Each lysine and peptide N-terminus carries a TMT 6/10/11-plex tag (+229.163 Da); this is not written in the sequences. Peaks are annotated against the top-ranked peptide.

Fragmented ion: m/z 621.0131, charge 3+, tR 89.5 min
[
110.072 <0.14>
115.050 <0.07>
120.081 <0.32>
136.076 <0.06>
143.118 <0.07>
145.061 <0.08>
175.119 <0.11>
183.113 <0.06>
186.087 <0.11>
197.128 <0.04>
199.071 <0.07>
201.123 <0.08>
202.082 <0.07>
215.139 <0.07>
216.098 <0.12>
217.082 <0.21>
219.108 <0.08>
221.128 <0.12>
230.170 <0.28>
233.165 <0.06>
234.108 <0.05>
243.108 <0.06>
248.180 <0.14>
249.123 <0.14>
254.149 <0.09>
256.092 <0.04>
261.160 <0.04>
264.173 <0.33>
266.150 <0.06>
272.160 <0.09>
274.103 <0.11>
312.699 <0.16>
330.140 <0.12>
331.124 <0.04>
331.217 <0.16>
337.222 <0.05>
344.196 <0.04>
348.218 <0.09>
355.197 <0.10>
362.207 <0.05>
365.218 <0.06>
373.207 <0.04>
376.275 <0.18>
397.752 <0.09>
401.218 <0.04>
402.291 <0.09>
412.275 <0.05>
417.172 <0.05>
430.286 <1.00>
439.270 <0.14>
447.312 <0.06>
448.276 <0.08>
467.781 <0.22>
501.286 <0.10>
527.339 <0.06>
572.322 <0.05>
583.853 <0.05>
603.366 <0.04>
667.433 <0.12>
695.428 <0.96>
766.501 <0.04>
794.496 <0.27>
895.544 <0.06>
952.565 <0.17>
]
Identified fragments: 234.108 = y2, 331.217 = b1, 430.286 = b2, 527.339 = b3, 695.428 = b5, 794.496 = b6, 895.544 = b7, 952.565 = b8, 216.098 = y2-18, 217.082 = y2-17, 274.103 = y3-17, 330.140 = y4-18, 331.124 = y4-17, 417.172 = y5-18, 412.275 = b2-18, 402.291 = a2, 667.433 = a5, 766.501 = a6, 115.050 = GG internal, 145.061 = SG internal, 183.113 = VT-18 internal, 186.087 = GQ internal, 197.128 = VP internal, 201.123 = VT internal, 202.082 = SGG internal, 215.139 = IT internal, 221.128 = TF-28 internal, 233.165 = FL-28 internal, 243.108 = GGQ internal, 249.123 = TF internal, 254.149 = AVT-18 internal, 261.160 = FL internal, 266.150 = PPA internal, 272.160 = AVT internal, 344.196 = ITF-18 internal, 362.207 = ITF internal, 365.218 = VPPA internal, 373.207 = TGIT internal, 120.081 = immonium F, 230.170 = cleaved tag
Hits:
1. TVPPAVTGITFLSGGQS, probability 0.90
PTMs: only the fixed ones | Molecular formula: C81[13C]4H138N19[15N]O26 | Precursor error: -1.1 ppm | Share of listed intensity explained: 70% | Protein match: Fructose-bisphosphate aldolase (ALDOA, A0A3Q2L254) | Organism: Equus caballus | Precursor neutral mass: 1860.017 Da | Specificity: one end was not made by the enzyme | Order taken from the database: P4-A5, I9-G15, Q16-S17

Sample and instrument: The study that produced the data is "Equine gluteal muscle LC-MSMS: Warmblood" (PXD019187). The specimen is from Equus caballus. The sample: strain: Warmblood; material: gluteus medius muscle; mixed groups: myofibrillar myopathy and control horses in one TMT10 set; extract: RIPA buffer protein extract, tryptic peptides. The sample was digested using trypsin. Instrument = Q Exactive HF.